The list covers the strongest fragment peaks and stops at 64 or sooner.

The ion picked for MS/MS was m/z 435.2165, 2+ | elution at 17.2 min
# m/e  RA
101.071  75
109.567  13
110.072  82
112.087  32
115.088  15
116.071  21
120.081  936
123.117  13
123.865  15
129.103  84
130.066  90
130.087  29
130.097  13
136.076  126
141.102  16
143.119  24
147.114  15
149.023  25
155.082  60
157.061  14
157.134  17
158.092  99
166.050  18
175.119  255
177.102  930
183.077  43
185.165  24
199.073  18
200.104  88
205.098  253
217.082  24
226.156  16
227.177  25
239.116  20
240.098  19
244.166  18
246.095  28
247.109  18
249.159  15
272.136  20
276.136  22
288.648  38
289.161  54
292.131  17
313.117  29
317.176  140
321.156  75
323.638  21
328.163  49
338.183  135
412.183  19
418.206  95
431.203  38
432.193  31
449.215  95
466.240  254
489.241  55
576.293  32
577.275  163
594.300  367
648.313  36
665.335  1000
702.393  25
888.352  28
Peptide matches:
1) GFAQQYR (confidence 99%)
Molecular formula: C39H56N12O11
Calculated monoisotopic mass: 868.4192 Da
Explained intensity: 78%
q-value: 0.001
Protein: C8 sterol isomerase (ACA1_374200, L8GHW5)
Fragment ions:
Imm-Q: 101.07
Imm-R-NH3: 112.09
Imm-F: 120.08
Imm-Y: 136.08
y1-NH3: 158.09
y1: 175.12
a2: 177.10
int AQ: 200.10
b2: 205.10
b3: 276.14
int QY: 292.13
y2-NH3: 321.16
int AQQ: 328.16
y2: 338.18
y3-NH3: 449.22
y3: 466.24
y4-H2O: 576.29
y4-NH3: 577.28
y4: 594.30
y5-NH3: 648.31
y5: 665.34

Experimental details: Material from Acanthamoeba castellanii str. Neff was analysed. Conditions of this sample: strain: Neff; material: purified mature cyst walls. The peptides come from proteins digested with trypsin.